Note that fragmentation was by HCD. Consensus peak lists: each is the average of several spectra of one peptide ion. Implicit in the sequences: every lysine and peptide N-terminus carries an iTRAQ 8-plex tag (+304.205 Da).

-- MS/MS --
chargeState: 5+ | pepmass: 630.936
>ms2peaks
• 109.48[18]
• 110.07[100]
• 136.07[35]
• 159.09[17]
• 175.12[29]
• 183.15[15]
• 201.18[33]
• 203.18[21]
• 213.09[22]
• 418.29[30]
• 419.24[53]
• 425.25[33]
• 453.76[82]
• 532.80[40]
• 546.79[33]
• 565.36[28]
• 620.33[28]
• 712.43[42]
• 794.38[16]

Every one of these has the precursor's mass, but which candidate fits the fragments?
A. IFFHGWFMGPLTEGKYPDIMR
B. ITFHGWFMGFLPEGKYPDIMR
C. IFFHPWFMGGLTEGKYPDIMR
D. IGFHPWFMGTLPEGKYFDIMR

Best fit: A

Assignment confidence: firm
Fragment ions: H immonium 110.07, Y immonium 136.07, W immonium 159.09, y1 175.12, internal PD 213.09, b1 418.29, y3 419.24, b4++ 425.25, b5++ 453.76, b6++ 546.79, b2 565.36, b7++ 620.33, b3 712.43, y6 794.38